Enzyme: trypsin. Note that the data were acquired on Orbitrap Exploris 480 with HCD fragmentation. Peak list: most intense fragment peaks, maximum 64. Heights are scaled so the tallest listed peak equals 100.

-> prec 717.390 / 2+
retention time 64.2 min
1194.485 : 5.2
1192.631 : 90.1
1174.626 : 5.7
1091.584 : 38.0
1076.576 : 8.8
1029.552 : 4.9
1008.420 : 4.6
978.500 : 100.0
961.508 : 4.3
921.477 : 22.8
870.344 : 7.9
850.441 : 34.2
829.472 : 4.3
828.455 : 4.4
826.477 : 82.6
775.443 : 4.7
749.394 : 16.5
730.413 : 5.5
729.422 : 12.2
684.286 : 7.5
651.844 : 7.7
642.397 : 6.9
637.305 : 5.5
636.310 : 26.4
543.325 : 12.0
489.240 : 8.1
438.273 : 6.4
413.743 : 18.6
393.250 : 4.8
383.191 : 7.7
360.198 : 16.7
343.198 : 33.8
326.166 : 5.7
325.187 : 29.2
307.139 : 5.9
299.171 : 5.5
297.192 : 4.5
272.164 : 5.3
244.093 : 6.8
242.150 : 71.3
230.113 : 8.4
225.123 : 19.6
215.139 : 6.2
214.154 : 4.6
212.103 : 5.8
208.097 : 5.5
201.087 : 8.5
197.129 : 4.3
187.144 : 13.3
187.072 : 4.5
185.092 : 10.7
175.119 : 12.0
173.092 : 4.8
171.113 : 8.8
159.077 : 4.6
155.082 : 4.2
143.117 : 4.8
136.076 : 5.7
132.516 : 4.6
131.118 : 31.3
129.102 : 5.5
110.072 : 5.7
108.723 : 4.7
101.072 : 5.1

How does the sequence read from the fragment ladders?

Precursor at m/z 717.390 and 2+, hence neutral mass 1432.765 Da.

y series from the C-terminal end, starting value H2O + H+ (19.018):
y1 175.119: +156.101 = R
y3 360.198: +185.079 = a gap that could be A + N, or G + Q
y4 489.240: +129.042 = E
y5 636.310: +147.070 = F
y6 749.394: +113.084 = L/I
y7 850.441: +101.047 = T
y8 921.477: +71.036 = A
y9 978.500: +57.023 = G
y10 1091.584: +113.084 = L/I
y11 1192.631: +101.047 = T
Delta mass, final y ion to intact peptide (MH+): 241.14 = a gap that could be L/I + Q

b fragments, read from the N-terminus, starting with one proton (1.007):
b2 242.150: +241.143 = a gap that could be L/I + Q
b3 343.198: +101.048 = T

What the steps support is [241.143 Da]TLGATLFE[185.079 Da]R; they leave the rest open. I and L are not distinguished.

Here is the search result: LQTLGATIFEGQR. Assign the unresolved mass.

- LQ: calculated 241.143, observed 241.143
- GQ: calculated 185.080, observed 185.079
Its calculated mass is 1432.767 Da, and the precursor gives 1432.765.

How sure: firm, 99%
Fragment matches:
101.072  imm. Q
143.117  internal LG-CO
155.082  internal AT-H2O
159.077  internal EG-CO
171.113  internal LG
173.092  internal AT
175.119  y(1)
187.072  internal EG
187.144  internal TL-CO
197.129  internal TL-H2O
212.103  internal QT-H2O
214.154  a(2)
215.139  internal TL
225.123  b(2)-NH3
230.113  internal QT
242.150  b(2)
325.187  b(3)-H2O
343.198  b(3)
360.198  y(3)
438.273  b(4)-H2O
489.240  y(4)
636.310  y(5)
651.844  y(12)-H2O 2+
749.394  y(6)
850.441  y(7)
921.477  y(8)
978.500  y(9)
1091.584  y(10)
1174.626  y(11)-H2O
1192.631  y(11)